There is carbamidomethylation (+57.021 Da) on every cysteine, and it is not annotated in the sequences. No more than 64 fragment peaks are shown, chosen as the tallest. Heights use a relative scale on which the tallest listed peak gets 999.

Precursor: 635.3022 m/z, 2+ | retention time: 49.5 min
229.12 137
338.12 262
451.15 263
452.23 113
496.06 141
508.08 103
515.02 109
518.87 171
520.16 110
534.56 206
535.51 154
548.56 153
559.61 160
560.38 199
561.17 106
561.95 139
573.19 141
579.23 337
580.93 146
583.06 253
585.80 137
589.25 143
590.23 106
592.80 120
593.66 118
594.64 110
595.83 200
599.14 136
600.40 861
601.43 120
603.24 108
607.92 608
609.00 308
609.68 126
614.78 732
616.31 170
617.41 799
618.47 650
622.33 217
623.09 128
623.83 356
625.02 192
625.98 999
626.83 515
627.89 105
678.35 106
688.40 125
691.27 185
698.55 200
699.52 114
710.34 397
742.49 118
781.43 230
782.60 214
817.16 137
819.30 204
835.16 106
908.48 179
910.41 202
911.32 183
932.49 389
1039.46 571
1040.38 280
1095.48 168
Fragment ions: 338.12 -> y2 +YR; 451.15 -> y3 +L; 579.23 -> y4 +Q; 710.34 -> y5 +M; 781.43 -> y6 +A; 910.41 -> y7 +E; 1039.46 -> y8 +E; 585.80 -> y9^2+ +M; 691.27 -> b6; 819.30 -> b7 +Q; 932.49 -> b8 +L; 1095.48 -> b9 +Y; 625.98 -> prec-H2O^2+; 1040.38 -> y8 isotope
Likeliest peptide: VMEEAMQLYR - 0.99
Mods: none | Intensity explained: 30% | Backbone bonds with an ion: 9 of 9 | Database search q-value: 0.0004 | Residues whose order the peaks leave open: none

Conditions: Proteolytic enzyme: trypsin. Fragment ions were generated by CID. Fragment tolerance: 0.5 m/z.